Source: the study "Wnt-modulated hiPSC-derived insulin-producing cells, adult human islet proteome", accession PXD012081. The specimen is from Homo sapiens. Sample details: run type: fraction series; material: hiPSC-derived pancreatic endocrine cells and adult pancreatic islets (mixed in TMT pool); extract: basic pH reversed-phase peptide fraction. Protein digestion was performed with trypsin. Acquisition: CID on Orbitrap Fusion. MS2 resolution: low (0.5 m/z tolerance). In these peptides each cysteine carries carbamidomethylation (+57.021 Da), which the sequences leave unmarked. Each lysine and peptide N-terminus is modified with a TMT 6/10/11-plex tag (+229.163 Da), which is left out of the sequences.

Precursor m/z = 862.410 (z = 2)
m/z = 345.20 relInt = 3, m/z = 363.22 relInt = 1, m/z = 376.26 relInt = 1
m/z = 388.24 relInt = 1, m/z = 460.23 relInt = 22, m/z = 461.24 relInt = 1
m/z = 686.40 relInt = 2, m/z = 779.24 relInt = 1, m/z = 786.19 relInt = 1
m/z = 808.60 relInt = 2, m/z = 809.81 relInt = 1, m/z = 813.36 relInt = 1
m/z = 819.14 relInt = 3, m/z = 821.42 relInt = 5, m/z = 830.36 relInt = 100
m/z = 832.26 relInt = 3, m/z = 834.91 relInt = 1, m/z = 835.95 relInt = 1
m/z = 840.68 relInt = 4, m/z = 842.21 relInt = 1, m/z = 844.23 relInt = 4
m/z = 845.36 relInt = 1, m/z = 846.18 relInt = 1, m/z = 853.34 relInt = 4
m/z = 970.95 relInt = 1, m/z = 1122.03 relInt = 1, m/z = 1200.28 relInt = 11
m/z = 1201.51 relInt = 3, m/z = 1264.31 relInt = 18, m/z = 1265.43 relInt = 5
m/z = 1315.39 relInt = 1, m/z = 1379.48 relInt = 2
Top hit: DN(+0.98)STMGYMM(+15.99)AK
Estimated probability: 50%
Other candidates: DN(+0.98)STMGYM(+15.99)MAK, 50%
The peaks do not settle the modification site.
Observed mass: 1722.805 Da
Peak labels for the first candidate:
m/z = 345.20 relInt = 3 annotation = b1, m/z = 363.22 relInt = 1 annotation = ?, m/z = 376.26 relInt = 1 annotation = y1
m/z = 388.24 relInt = 1 annotation = ?, m/z = 460.23 relInt = 22 annotation = b2, m/z = 461.24 relInt = 1 annotation = b2 M+1
m/z = 686.40 relInt = 2 annotation = ?, m/z = 779.24 relInt = 1 annotation = b5, m/z = 786.19 relInt = 1 annotation = ?
m/z = 808.60 relInt = 2 annotation = ?, m/z = 809.81 relInt = 1 annotation = ?, m/z = 813.36 relInt = 1 annotation = ?
m/z = 819.14 relInt = 3 annotation = b6-NH3, m/z = 821.42 relInt = 5 annotation = ?, m/z = 830.36 relInt = 100 annotation = ?
m/z = 832.26 relInt = 3 annotation = ?, m/z = 834.91 relInt = 1 annotation = ?, m/z = 835.95 relInt = 1 annotation = ?
m/z = 840.68 relInt = 4 annotation = ?, m/z = 842.21 relInt = 1 annotation = ?, m/z = 844.23 relInt = 4 annotation = ?
m/z = 845.36 relInt = 1 annotation = ?, m/z = 846.18 relInt = 1 annotation = ?, m/z = 853.34 relInt = 4 annotation = p-H2O^2
m/z = 970.95 relInt = 1 annotation = ?, m/z = 1122.03 relInt = 1 annotation = ?, m/z = 1200.28 relInt = 11 annotation = ?
m/z = 1201.51 relInt = 3 annotation = ?, m/z = 1264.31 relInt = 18 annotation = y9, m/z = 1265.43 relInt = 5 annotation = y9 M+1
m/z = 1315.39 relInt = 1 annotation = ?, m/z = 1379.48 relInt = 2 annotation = y10